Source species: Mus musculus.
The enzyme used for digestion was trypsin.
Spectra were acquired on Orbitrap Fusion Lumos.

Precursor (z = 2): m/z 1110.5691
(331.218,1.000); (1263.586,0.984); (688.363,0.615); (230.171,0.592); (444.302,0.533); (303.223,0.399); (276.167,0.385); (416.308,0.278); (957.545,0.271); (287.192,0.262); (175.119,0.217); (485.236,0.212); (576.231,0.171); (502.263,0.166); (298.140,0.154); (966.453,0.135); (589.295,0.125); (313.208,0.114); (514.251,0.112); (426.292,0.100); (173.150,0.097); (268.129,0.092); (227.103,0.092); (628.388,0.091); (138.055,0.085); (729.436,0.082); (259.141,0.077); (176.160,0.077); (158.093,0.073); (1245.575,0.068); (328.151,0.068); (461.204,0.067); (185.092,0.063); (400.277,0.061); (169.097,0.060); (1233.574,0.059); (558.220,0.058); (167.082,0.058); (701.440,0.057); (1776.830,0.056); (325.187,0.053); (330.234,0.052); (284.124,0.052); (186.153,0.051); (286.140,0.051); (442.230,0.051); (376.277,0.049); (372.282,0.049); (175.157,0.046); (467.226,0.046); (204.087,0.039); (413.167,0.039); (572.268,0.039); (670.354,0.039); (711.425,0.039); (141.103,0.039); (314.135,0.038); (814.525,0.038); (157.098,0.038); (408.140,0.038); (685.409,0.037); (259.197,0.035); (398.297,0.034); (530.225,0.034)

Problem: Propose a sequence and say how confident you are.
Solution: {"[+229.1629]-TLPSTLDPAEYDVSPETR": "99%"}

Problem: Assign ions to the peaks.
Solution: 141.103 [int PA-CO] | 157.098 [int PS-CO] | 158.093 [y1-NH3] | 167.082 [int PS-H2O] | 169.097 [int PA] | 175.119 [y1] | 185.092 [int PS] | 227.103 [int PE] | 230.171 [cleaved tag] | 259.141 [y2-NH3] | 268.129 [int PST-H2O] | 276.167 [y2] | 284.124 [int DPA] | 286.140 [int PST] | 298.140 [int PAE] | 303.223 [a1] | 314.135 [int SPE] | 328.151 [int PET] | 331.218 [b1] | 408.140 [int EYD] | 413.167 [int DPAE] | 416.308 [a2] | 426.292 [b2-H2O] | 444.302 [b2] | 461.204 [int PAEY] | 485.236 [y4-NH3] | 502.263 [y4] | 514.251 [int PSTLD] | 572.268 [y5-NH3] | 576.231 [int PAEYD] | 589.295 [y5] | 628.388 [b4] | 670.354 [y6-H2O] | 688.363 [y6] | 701.440 [a5] | 711.425 [b5-H2O] | 729.436 [b5] | 957.545 [b7] | 966.453 [y8] | 1245.575 [y11-H2O] | 1263.586 [y11] | 1776.830 [y16]

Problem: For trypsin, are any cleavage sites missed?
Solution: Missed cleavages: none.

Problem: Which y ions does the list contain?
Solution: y1, y2, y4, y5, y6, y8, y11 and y16.